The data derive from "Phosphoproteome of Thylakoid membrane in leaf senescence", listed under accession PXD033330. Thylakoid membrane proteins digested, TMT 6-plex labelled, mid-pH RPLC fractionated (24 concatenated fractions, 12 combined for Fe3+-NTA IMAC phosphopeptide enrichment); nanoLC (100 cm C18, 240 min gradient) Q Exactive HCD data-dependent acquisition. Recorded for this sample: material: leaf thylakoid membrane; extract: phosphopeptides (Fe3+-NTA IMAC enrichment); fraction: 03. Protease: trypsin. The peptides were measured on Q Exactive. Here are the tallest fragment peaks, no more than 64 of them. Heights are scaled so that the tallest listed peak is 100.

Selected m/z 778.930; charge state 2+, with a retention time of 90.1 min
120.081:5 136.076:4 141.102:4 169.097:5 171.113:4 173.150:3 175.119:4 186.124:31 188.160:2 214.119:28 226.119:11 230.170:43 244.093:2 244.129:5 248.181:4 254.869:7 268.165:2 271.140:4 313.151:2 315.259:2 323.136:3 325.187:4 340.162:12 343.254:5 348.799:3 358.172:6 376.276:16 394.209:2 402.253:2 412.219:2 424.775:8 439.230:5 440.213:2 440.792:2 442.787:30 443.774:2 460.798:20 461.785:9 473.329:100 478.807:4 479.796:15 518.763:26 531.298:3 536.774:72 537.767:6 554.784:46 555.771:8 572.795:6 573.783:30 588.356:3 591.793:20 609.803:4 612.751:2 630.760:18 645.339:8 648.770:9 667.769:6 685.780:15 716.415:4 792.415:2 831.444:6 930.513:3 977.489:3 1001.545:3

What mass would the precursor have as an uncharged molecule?
1555.845 Da, the result of (m/z minus 1.00728) times 2.

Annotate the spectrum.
[(473.33, "y2"), (230.17, "cleaved tag"), (186.12, "a2"), (214.12, "b2"), (376.28, "y1"), (340.16, "b4-H2O"), (226.12, "int VGS-H2O"), (831.44, "y5"), (358.17, "b4"), (439.23, "b5-H2O"), (244.13, "int VGS"), (716.42, "y4"), (271.14, "b3"), (588.36, "y3"), (930.51, "y6"), (1001.55, "y7"), (440.21, "b5-NH3")]

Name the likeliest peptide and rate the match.
NVGSVVAVDQDPK[+229.1629] [0.99]